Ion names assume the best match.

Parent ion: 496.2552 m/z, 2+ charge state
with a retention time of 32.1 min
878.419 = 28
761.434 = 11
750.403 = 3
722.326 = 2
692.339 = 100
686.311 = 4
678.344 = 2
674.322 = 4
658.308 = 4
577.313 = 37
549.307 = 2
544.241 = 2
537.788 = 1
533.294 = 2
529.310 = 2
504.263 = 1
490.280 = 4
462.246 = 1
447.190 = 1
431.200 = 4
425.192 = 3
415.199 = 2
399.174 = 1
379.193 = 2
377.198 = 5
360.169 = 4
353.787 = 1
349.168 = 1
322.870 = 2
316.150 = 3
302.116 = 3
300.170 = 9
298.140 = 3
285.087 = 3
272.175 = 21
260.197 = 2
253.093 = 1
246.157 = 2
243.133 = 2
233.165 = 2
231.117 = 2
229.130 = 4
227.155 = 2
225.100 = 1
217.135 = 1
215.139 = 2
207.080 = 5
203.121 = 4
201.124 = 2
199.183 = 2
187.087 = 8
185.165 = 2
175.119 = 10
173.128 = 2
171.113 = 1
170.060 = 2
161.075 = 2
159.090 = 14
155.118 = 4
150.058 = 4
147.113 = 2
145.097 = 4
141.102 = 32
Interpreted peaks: 692.34 y6; 577.31 y5; 878.42 y7; 272.18 a2; 159.09 immonium W; 175.12 y1; 300.17 b2; 377.20 y3; 490.28 y4; 360.17 y3-NH3; 431.20 y7-NH3^2+; 229.13 y2-NH3; 674.32 y6-H2O; 298.14 DSI-H2O internal; 316.15 DSI internal; 302.12 WD internal; 415.20 b3; 201.12 SI internal; 246.16 y2; 173.13 SI-CO internal; 447.19 DSIM internal
Putative peptide: LWDSIMAR (confidence 99%)
Calculated mass: 990.4957 Da; Error: +0.2 ppm; Explained intensity: 66%; Cleavages seen: 7 of 7; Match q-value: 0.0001; Measured neutral mass: 990.496 Da; Stretches of unproven order: none

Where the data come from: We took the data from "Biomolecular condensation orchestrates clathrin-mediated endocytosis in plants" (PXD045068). This sample is of Arabidopsis thaliana origin. The sample: strain: PSB-D; material: cell suspension culture. The enzyme used for digestion was trypsin. Source instrument: Q Exactive.